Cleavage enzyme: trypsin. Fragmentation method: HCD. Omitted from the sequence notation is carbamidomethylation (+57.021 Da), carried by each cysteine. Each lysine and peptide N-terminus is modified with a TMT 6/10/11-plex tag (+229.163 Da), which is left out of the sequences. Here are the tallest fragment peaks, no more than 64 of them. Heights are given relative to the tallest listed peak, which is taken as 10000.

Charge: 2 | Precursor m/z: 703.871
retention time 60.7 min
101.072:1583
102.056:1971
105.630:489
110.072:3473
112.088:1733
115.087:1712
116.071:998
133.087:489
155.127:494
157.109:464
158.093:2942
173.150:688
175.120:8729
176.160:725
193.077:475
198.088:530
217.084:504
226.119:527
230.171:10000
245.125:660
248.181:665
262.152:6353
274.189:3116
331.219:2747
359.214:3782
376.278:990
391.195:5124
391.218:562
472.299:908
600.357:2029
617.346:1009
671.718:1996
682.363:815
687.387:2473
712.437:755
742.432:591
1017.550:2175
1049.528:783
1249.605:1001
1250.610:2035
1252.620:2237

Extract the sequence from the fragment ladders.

For precursor m/z 703.871 and charge 2+: neutral mass 1405.727 Da.

y ladder (C-terminus first), start = water + proton (19.018):
y1 175.120: +156.102 = R
y2 262.152: +87.032 = S
y3 391.195: +129.043 = E
Last y ion to MH+: 1015.54 = a gap, left open

b ladder from the N-terminus, baseline proton = 1.007:
b1 359.214: +358.207 = E with the terminal +229.16
b2 472.299: +113.085 = L/I
b3 600.357: +128.058 = Q
b4 687.387: +87.030 = S

Given the precursor mass, the b ion at 687.387 and the y ion at 391.195 break bonds that are 329.16 apart: a gap, left open

The steps fix ELQS<gap 329.16>ESR, where a mass stands for residues that they leave open. L is written for L/I.

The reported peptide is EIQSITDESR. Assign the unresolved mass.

329.16 Da is ITD, whose residues add up to 329.159.
Calculated mass 1405.725 Da; observed 1405.727 Da.

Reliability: 99%
Fragment annotation: 230.171 cleaved tag, 175.120 y1, 262.152 y2, 391.195 y3, 359.214 b1, 158.093 y1-NH3, 331.219 a1, 687.387 b4, 600.357 b3, 102.056 immonium E, 112.088 immonium R-NH3, 101.072 immonium Q, 472.299 b2, 245.125 y2-NH3, 217.084 internal-TD, 157.109 y1-H2O